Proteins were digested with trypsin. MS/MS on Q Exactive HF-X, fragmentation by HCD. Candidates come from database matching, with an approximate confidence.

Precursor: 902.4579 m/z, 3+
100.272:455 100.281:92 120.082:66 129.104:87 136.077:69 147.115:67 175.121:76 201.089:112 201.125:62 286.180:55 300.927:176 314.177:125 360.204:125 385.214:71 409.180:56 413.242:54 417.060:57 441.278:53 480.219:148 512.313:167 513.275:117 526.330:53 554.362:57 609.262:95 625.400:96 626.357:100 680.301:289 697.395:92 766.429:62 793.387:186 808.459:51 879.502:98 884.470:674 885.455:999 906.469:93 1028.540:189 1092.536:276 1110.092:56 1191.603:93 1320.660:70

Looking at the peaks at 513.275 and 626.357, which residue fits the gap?
The peaks are 113.082 apart, matching leucine or isoleucine (L/I) with residue mass 113.084.

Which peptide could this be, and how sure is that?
{"AEIAQIASISASNEEVGELIAEAM[Oxidation]DK": "almost certain"}

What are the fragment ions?
129.104 [y(1)-H2O]; 147.115 [y(1)]; 201.089 [b(2)]; 286.180 [a(3)]; 314.177 [b(3)]; 385.214 [b(4)]; 409.180 [y(3)]; 413.242 [int(GELI)]; 480.219 [y(4)]; 513.275 [b(5)]; 609.262 [y(5)]; 626.357 [b(6)]; 680.301 [y(6)]; 697.395 [b(7)]; 793.387 [y(7)]; 879.502 [b(9)-H2O]; 906.469 [y(8)]; 1028.540 [y(10)-CH4SO]; 1092.536 [y(10)]; 1191.603 [y(11)]; 1320.660 [y(12)]

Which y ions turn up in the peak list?
y1, y3, y4, y5, y6, y7, y8, y10, y11 and y12.

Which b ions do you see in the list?
b2, b3, b4, b5, b6 and b7.

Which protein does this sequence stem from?
Chaperonin GroEL (groL, A0AB35G257, Leuconostoc gelidum), residues 141 to 166; it is shared, with other genes numbering 2.

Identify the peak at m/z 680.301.
The ion observed at m/z 680.301 is y(6). It represents the last 6 residues (AEAMDK), charge 1+.